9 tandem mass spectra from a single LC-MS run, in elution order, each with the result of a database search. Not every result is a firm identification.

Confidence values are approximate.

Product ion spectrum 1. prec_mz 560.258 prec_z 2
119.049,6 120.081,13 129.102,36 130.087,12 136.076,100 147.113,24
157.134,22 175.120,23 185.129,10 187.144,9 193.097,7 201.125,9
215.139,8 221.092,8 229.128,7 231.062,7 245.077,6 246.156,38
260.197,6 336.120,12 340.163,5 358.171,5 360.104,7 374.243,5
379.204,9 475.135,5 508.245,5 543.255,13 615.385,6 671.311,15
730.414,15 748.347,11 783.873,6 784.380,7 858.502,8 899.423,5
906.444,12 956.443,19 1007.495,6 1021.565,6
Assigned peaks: 147.113 y1 +K, 379.204 y3 +TM, 508.245 y4 +E, 671.311 y5 +Y, 899.423 y7 +DI, 956.443 y8 +G, 221.092 b2 +YG, 336.120 b3 +D, 129.102 y1-H2O, 130.087 y1-NH3, 193.097 a2, 136.076 Y immonium
Top hit: YGDIYETMK [high]

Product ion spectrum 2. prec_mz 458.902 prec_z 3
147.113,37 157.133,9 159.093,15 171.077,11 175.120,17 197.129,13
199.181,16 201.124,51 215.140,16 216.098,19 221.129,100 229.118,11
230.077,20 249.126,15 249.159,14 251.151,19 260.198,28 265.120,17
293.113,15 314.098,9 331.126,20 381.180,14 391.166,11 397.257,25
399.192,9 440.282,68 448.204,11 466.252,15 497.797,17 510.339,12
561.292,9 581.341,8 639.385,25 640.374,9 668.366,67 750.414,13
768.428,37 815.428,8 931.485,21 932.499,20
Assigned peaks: 147.113 y1 +K, 260.198 y2 +L, 397.257 y3 +H, 510.339 y4 +I, 639.385 y5 +E, 768.428 y6 +E, 931.485 y7 +Y, 466.252 y7 2+, 216.098 b2 +TN, 331.126 b3 +D, 750.414 y6-H2O, 314.098 b3-NH3
Top hit: TNDIYEEIHLK [high]

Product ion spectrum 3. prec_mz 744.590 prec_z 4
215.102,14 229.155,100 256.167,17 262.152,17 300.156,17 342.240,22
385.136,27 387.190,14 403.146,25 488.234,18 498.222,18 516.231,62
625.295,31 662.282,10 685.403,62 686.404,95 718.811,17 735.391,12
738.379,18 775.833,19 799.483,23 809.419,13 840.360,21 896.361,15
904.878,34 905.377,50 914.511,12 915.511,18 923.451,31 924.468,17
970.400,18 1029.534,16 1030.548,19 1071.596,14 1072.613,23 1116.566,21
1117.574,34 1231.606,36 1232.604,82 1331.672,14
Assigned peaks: 625.295 y5, 738.379 y6 +I, 809.419 y7 +A, 923.451 y8 +N, 718.811 b13 2+, 775.833 b14 2+ +N, 840.360 b15 2+ +E, 904.878 b16 2+ +E, 970.400 b17 2+ +M, 896.361 b16-NH3 2+, 905.377 b16 2+ isotope
Top hit: NIHEGGDVHTDFNNEEMINAISNYNK [fairly high]

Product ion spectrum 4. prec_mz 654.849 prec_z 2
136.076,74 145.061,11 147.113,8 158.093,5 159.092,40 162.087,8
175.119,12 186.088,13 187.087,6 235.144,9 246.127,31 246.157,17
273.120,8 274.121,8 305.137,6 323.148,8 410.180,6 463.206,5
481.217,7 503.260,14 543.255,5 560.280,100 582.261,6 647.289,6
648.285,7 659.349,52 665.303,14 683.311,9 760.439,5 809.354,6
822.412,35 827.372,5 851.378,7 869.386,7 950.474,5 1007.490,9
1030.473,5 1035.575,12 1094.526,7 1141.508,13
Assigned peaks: 147.113 y1 +K, 1035.575 y8, 274.121 b2 +C[+57.0215]I, 246.127 a2
Top hit: C[+57.0215]IFELEELKK [low]
Probable second peptide in the scan: NAHSATTWSGQYVGGAEAR [z=3] - 175.119 y1, 186.088 b2, 246.157 y2, 323.148 b3, 410.180 b4, 481.217 b5, 503.260 y5, 560.280 y6, 582.261 b6, 659.349 y7, 683.311 b7, 822.412 y8, 869.386 b8, 950.474 y9, 1007.490 y10, 1094.526 y11, 1141.508 b11

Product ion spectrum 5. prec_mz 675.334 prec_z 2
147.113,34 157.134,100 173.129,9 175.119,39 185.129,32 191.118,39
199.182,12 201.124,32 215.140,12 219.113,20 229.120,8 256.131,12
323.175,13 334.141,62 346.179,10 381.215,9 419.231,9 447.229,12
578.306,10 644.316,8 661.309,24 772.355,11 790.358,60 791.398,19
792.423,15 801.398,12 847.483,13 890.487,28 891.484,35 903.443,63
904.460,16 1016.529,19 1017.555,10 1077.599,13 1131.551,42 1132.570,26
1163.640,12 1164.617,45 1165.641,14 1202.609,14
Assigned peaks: 175.119 y1 +R, 661.309 y5, 790.358 y6 +E, 903.443 y7 +L, 1016.529 y8 +L, 1131.551 y9 +D, 219.113 b2 +FA, 334.141 b3 +D, 447.229 b4 +L, 772.355 y6-H2O, 191.118 a2, 419.231 a4, 201.124 internal DL-CO, 229.120 internal DL
Top hit: FADLLEEEIDR [high]

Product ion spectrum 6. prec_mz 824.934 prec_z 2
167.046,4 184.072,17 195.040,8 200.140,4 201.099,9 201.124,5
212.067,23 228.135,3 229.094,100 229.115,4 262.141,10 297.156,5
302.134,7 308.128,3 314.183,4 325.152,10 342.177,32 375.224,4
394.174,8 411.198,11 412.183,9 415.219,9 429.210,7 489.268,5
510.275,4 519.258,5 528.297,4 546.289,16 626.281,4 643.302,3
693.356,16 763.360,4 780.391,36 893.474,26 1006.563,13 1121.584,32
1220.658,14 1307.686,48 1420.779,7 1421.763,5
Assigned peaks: 262.141 y2 +DK, 375.224 y3 +I, 489.268 y4 +N, 546.289 y5 +G, 693.356 y6 +F, 780.391 y7 +S, 893.474 y8 +I, 1006.563 y9 +I, 1121.584 y10 +D, 1220.658 y11 +V, 1307.686 y12 +S, 1420.779 y13 +I, 229.094 b2 +NN, 342.177 b3 +I, 429.210 b4 +S, 643.302 b6 +VD, 763.360 y7-NH3, 212.067 b2-NH3, 325.152 b3-NH3, 411.198 b4-H2O, 412.183 b4-NH3, 626.281 b6-NH3, 201.099 a2, 314.183 a3, 200.140 internal NI-CO, 201.124 internal IS, 228.135 internal NI, 302.134 internal SVD, 415.219 internal ISVD
Top hit: NNISVDIISFGNIDK [high]

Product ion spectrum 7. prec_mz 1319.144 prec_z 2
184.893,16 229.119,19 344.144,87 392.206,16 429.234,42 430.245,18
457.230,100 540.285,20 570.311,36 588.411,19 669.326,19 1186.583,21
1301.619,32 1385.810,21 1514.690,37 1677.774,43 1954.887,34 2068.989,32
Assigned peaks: 540.285 y4, 669.326 y5 +E, 1186.583 y10, 1514.690 y13 +NVD, 1677.774 y14 +Y, 1954.887 y16 +NY, 229.119 b2 +ID, 344.144 b3 +D, 457.230 b4 +I, 570.311 b5 +I, 429.234 a4
Top hit: IDDIILNYYNVDSESTLEYMVK [fairly high]

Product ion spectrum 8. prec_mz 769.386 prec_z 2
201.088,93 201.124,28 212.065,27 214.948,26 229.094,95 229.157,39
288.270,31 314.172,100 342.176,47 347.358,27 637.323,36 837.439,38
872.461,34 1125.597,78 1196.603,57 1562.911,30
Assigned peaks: 637.323 y5, 837.439 y7 +SI, 1196.603 y10 +MDI, 229.094 b2 +NN, 342.176 b3 +L, 212.065 b2-NH3
Top hit: NNLMDISIFDLDK [fairly high]

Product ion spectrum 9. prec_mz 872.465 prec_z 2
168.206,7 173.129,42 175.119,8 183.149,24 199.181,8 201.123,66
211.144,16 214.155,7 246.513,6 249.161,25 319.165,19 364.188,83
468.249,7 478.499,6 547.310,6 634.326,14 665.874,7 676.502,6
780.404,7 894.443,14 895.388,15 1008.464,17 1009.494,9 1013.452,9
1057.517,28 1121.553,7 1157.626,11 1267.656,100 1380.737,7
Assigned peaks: 780.404 y6, 894.443 y7 +N, 1057.517 y8 +Y, 1267.656 y10 +PI, 634.326 y10 2+, 1380.737 y11 +I, 201.123 b2 +SI, 364.188 b3 +Y, 173.129 a2, 183.149 internal IP-CO, 211.144 internal IP
Top hit: SIYIPIYNYEDLIK [fairly high]

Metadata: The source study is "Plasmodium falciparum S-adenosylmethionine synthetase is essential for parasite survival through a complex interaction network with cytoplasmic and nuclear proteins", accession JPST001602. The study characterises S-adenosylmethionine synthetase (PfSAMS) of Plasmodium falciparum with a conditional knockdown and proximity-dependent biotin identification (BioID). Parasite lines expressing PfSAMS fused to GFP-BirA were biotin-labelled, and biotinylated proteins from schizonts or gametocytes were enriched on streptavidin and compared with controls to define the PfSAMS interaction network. Recorded for this sample: organism: Plasmodium falciparum; strain: NF54; extract: streptavidin pull-down of biotinylated proteins; method: nanoLC-MS/MS Orbitrap Exploris 480 DDA positive mode. The protease here was trypsin. The fragments were produced by HCD.